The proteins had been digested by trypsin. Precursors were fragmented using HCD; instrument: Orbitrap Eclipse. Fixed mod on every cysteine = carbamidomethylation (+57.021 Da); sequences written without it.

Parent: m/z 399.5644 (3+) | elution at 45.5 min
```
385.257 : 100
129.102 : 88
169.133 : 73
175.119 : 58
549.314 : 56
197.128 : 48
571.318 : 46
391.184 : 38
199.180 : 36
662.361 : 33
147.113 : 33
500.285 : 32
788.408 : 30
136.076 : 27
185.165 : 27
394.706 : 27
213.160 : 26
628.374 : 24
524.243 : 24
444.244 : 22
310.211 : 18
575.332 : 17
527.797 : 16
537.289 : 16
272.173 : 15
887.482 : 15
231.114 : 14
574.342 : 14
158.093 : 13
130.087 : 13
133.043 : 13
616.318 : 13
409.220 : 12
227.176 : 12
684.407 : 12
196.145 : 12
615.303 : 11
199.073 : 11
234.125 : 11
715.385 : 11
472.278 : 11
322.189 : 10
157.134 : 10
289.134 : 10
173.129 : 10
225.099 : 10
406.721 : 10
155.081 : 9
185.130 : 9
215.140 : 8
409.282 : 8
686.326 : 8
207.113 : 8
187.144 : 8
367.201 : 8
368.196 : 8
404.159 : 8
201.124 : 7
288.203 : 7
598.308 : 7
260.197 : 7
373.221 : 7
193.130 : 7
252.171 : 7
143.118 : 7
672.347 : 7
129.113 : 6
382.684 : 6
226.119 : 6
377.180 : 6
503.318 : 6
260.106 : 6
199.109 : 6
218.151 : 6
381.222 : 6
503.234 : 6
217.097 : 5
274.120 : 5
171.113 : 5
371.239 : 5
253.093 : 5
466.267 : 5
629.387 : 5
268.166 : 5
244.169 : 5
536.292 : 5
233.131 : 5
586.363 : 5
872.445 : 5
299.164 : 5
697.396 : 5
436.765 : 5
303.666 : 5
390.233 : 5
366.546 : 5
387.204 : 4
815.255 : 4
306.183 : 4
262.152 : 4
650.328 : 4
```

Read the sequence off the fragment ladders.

A neutral mass of 1195.671 Da follows from the precursor at m/z 399.5644 with charge 3+.

The y series goes from the C-terminus, and its starting value is water plus a proton (19.018):
y1 175.119: +156.101 = R
y2 288.203: +113.084 = L/I
y3 385.257: +97.054 = P
y4 500.285: +115.028 = D
y5 628.374: +128.089 = K
y6 788.408: +160.034 = C(+57.02)
y7 887.482: +99.074 = V
From the end of the y ladder to the whole peptide (MH+): 309.20 = a stretch of undetermined residues

b-ion ladder, read starting at the N-terminus, from a single proton (1.007):
b2 197.128: +196.121 = possibly P + V
b3 310.211: +113.083 = L/I
b4 409.282: +99.071 = V
b6 697.396: +288.114 = possibly C(+57.02) + K

Sequence with mass gaps: [196.121]LVCKDPLR. Read L as L or I.

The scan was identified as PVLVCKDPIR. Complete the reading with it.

Gap 196.121 -> PV (196.121)
Calculated mass 1195.675 Da; observed 1195.671 Da.

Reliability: confident, 99%
Labelled peaks: 129.113 [imm. R], 133.043 [imm. C(cam)], 158.093 [y1-NH3], 169.133 [a2], 175.119 [y1], 193.130 [y3 2+], 197.128 [b2], 288.203 [y2], 306.183 [y5-NH3 2+], 310.211 [b3], 385.257 [y3], 394.706 [y6 2+], 404.159 [CKD internal], 406.721 [b7 2+], 409.282 [b4], 444.244 [y7 2+], 500.285 [y4], 628.374 [y5], 697.396 [b6], 788.408 [y6], 887.482 [y7]